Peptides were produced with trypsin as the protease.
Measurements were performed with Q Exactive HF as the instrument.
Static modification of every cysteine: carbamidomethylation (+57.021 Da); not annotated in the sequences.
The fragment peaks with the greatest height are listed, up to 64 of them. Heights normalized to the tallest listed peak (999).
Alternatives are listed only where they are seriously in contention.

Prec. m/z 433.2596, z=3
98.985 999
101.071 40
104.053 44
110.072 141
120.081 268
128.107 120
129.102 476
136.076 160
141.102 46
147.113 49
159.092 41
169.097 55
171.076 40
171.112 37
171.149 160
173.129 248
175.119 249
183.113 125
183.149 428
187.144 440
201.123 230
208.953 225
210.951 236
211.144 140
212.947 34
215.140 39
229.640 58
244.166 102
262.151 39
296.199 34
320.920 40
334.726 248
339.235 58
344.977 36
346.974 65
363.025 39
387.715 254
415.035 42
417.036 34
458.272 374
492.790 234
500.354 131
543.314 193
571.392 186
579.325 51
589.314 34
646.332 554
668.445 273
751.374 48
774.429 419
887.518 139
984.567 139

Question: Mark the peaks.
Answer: 175.119 is y1, 262.151 is y2, 458.272 is y4, 229.640 is y4^2, 589.314 is y5, 646.332 is y6, 774.429 is y7, 387.715 is y7^2, 887.518 is y8, 984.567 is y9, 492.790 is y9^2, 201.123 is b2, 183.113 is b2-18, 296.199 is b3-18, 173.129 is a2, 104.053 is M immonium

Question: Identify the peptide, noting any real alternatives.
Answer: VTIPLKGMPVSR (prob. 0.99)

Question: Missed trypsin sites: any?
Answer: n = 1; after K6.

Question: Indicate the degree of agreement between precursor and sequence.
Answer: The error is -1.4 ppm, given a calculated m/z of 433.2602.

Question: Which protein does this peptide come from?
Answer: Reelin (DPMN_131701, A0A9D4FR46), residues 1614 to 1625.